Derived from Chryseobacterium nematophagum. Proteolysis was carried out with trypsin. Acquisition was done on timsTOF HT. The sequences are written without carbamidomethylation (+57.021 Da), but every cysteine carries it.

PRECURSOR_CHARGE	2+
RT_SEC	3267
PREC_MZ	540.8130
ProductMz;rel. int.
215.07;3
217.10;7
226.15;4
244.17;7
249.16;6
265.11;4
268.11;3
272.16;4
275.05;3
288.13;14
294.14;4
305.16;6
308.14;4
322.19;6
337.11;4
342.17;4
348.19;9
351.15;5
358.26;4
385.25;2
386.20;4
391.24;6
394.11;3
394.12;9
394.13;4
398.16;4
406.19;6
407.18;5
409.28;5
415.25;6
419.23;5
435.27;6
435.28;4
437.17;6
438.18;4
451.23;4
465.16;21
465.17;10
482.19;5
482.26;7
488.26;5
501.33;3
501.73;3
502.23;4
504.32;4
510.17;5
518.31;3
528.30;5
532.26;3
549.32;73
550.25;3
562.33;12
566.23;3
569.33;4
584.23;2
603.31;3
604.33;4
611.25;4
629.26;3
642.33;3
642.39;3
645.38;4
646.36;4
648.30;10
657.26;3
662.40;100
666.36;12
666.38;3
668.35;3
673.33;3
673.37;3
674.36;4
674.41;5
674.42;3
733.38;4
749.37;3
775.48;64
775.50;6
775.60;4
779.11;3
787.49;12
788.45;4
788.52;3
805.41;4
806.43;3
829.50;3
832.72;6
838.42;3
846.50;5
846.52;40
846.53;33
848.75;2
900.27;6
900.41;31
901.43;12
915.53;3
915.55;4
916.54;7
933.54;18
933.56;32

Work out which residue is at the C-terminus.
R = arginine.

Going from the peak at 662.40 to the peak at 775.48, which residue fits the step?
Subtraction gives 113.08, which matches the residue mass of leucine or isoleucine (L/I) (113.08).

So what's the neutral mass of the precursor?
With 1.00728 as the proton mass, (m/z − 1.00728) × 2 = 1079.611 Da.

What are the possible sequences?
FSALINIFR
Confidence in the match: 99%

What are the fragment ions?
662.40 -> y5, 549.32 -> y4, 775.48 -> y6, 846.52 -> y7, 933.56 -> y8, 288.13 -> b3-H2O, 217.10 -> b2-H2O, 916.54 -> y8-NH3, 435.27 -> y3, 322.19 -> y2, 391.24 -> a4, 415.25 -> y7-NH3++, 305.16 -> y2-NH3, 419.23 -> b4, 646.36 -> b6, 645.38 -> y5-NH3, 915.55 -> y8-H2O, 829.50 -> y7-NH3, 385.25 -> internal SALI

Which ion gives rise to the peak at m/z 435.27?
m/z 435.27 represents y3, namely the last 3 residues (IFR), charge 1+.